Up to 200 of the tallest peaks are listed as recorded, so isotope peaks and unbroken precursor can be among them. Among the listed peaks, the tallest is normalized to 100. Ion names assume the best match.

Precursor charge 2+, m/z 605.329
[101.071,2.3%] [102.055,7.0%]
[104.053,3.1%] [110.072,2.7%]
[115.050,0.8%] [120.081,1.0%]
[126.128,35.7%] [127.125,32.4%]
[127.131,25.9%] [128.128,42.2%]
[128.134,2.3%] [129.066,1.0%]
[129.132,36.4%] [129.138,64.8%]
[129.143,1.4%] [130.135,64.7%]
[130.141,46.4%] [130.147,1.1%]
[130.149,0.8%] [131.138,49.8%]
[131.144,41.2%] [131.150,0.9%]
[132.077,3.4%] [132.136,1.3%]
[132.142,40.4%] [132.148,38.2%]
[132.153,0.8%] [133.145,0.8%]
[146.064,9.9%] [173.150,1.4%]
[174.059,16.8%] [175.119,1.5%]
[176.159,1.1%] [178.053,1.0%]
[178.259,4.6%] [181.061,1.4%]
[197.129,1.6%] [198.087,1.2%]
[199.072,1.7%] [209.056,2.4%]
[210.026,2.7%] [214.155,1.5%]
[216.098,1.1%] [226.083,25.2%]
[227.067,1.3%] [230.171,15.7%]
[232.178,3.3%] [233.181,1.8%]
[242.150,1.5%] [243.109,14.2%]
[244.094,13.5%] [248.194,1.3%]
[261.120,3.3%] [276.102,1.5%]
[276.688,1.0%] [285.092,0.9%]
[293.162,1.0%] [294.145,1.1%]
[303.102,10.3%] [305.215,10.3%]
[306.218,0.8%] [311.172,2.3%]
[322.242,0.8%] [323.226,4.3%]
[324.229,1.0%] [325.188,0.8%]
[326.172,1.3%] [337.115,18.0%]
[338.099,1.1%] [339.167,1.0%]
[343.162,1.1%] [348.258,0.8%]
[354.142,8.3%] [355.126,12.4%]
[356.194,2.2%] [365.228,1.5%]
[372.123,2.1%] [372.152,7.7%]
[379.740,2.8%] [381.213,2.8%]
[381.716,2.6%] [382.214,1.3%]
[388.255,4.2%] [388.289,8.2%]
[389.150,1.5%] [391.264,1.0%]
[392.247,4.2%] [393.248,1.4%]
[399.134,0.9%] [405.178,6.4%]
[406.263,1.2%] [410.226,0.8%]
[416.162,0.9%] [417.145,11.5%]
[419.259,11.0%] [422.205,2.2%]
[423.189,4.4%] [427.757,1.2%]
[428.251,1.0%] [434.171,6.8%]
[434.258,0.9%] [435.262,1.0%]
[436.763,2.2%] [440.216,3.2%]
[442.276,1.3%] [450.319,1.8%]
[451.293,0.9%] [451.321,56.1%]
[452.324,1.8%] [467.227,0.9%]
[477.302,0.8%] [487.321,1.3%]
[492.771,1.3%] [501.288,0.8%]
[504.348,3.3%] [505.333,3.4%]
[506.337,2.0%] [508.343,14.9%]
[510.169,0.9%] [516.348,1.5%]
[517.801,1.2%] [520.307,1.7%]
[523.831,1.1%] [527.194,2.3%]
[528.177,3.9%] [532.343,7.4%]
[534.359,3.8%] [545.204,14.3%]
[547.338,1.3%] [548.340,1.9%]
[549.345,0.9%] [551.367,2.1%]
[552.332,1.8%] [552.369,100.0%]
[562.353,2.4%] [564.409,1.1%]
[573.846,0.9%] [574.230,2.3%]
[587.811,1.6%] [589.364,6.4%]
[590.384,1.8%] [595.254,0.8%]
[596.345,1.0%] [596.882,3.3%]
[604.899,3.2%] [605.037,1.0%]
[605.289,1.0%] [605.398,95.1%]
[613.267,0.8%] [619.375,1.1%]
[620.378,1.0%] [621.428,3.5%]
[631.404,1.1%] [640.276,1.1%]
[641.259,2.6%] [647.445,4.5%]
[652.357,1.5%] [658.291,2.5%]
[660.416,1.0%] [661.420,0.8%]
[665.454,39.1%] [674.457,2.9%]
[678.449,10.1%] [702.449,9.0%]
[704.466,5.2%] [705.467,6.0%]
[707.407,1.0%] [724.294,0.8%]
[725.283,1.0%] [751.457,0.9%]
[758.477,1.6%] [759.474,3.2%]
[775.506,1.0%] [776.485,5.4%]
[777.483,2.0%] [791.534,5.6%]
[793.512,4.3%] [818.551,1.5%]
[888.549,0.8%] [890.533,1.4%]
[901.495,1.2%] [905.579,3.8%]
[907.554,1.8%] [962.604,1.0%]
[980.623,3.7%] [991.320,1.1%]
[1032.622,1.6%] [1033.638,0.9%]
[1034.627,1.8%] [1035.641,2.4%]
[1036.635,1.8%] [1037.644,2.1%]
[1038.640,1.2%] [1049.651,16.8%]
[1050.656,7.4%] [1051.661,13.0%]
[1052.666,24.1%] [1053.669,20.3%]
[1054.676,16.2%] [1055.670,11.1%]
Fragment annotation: 451.321 y_1 | 552.369 y_2 | 665.454 y_3 | 793.512 y_4 | 907.554 y_5 | 174.059 b_1 | 303.102 b_2 | 417.145 b_3 | 545.204 b_4 | 658.291 b_5 | 534.359 y_2-H2O | 647.445 y_3-H2O | 775.506 y_4-H2O | 776.485 y_4-NH3 | 388.255 y_4-H2O 2+ | 890.533 y_5-NH3 | 285.092 b_2-H2O | 399.134 b_3-H2O | 527.194 b_4-H2O | 528.177 b_4-NH3 | 640.276 b_5-H2O | 641.259 b_5-NH3 | 146.064 a_1 | 389.150 a_3 | 214.155 int(QL-CO) | 216.098 int(EN-CO) | 226.083 int(EN-H2O) | 242.150 int(QL) | 243.109 int(NQ) | 244.094 int(EN) | 354.142 int(ENQ-H2O) | 356.194 int(NQL) | 372.152 int(ENQ) | 101.071 Q immonium | 102.055 E immonium | 104.053 M immonium | 305.215 tag ion | 126.128 tag reporter | 127.125 tag reporter | 127.131 tag reporter | 128.128 tag reporter | 128.134 tag reporter | 129.132 tag reporter | 129.138 tag reporter | 129.143 tag reporter | 130.135 tag reporter | 130.141 tag reporter | 130.147 tag reporter | 131.138 tag reporter | 131.144 tag reporter | 131.150 tag reporter | 132.136 tag reporter | 132.142 tag reporter | 132.148 tag reporter | 132.153 tag reporter | 133.145 tag reporter | 306.218 tag ion M+1 | 452.324 y_1 M+1 | 777.483 y_4-NH3 M+1
ID: (ac)-MENQLTK(tmtpro)
Estimated confidence: secure, 99%
PTMs: acetylation on the N-terminus and a TMTpro tag on K7 | Chemical formula: C45[13C]7H89N11[15N]2O17S | Calculated monoisotopic mass: 1208.6396 Da | Matched intensity: 63% | Backbone bonds with an ion: 6 of 6 | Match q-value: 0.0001 | Species: Mus musculus | Observed mass: 1208.643 Da

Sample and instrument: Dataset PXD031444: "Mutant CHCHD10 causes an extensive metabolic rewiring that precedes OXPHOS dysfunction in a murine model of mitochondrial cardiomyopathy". The sample was sourced from Mus musculus. Sample details: material: heart. Protease: trypsin. Fragmentation: HCD; instrument: Orbitrap Fusion Lumos.